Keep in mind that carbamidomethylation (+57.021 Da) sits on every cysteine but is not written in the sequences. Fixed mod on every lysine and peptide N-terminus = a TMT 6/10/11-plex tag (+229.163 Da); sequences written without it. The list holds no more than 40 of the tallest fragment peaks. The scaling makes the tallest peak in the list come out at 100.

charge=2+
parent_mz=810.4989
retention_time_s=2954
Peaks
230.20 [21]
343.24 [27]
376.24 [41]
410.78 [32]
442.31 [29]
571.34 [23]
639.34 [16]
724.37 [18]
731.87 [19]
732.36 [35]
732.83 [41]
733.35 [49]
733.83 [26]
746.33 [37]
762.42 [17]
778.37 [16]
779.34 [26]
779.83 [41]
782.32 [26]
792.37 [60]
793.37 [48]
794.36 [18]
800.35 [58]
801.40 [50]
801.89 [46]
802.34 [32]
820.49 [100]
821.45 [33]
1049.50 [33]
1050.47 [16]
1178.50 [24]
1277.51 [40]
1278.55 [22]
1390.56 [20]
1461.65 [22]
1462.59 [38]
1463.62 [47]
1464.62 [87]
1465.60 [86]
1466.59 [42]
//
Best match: IVENDKSK
Confidence in the match: 0.99
Other possibilities: none
Bonds covered: 5 of 7 | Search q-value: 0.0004 | Order taken from the database: N4-D5, K6-S7
Interpreted peaks:
343.24 → b1
376.24 → y1
442.31 → b2
571.34 → b3
639.34 → y7++
782.32 → b5-H2O
800.35 → b5
820.49 → y3
821.45 → y3 isotope
1049.50 → y5
1050.47 → y5 isotope
1178.50 → y6
1277.51 → y7
1278.55 → y7 isotope

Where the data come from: The study covers Homo sapiens and Bos taurus. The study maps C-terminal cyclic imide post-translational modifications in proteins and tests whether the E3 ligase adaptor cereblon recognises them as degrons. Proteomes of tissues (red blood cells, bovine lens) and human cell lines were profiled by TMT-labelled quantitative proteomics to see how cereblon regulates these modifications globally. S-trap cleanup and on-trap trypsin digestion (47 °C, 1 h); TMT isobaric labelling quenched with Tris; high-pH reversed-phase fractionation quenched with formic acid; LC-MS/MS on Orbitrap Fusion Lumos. Recorded for this sample: strain: MM.1S; material: cells. Digested with trypsin. Fragmentation was carried out by CID, with Orbitrap Fusion Lumos as the instrument. Fragment tolerance: 0.5 m/z.